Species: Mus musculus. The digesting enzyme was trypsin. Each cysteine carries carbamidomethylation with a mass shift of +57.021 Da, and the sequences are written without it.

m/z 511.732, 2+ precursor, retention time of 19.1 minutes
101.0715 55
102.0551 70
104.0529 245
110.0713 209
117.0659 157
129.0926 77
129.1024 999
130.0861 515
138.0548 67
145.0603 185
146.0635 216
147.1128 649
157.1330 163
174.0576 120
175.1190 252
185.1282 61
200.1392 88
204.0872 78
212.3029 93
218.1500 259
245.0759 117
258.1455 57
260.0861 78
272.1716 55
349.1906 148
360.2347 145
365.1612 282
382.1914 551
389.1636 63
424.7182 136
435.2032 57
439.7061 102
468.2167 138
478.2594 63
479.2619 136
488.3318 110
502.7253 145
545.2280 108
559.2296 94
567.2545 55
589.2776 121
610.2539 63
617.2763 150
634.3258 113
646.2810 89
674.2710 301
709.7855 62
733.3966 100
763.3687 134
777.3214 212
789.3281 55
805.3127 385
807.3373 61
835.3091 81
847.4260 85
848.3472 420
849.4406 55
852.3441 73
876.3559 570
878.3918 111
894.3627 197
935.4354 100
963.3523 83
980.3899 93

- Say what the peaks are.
  y1 at 147.11; y2 at 218.15; y3 at 349.19; y5 at 634.33; y6 at 763.37; y6(2+) at 382.19; y7 at 878.39; y7(2+) at 439.71; y8 at 935.44; y8(2+) at 468.22; b2 at 145.06; b3 at 260.09; b5 at 545.23; b6 at 674.27; b7 at 805.31; b8 at 876.36; y1-H2O at 129.10; y1-NH3 at 130.09; y2-H2O at 200.14; a2 at 117.07; a6 at 646.28; a7 at 777.32; p-H2O(2+) at 502.73; DE internal at 245.08; E immonium at 102.06; M immonium at 104.05

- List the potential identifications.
  SGDEREMAK [0.99]

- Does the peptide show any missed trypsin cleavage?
  1 altogether: after R5.

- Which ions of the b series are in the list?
  b2, b3, b5, b6, b7 and b8.

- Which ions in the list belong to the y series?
  y1, y2, y3, y5, y6, y7 and y8.

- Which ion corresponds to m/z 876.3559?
  m/z 876.3559 is due to b8, that is, the first 8 residues (SGDEREMA), charge 1+.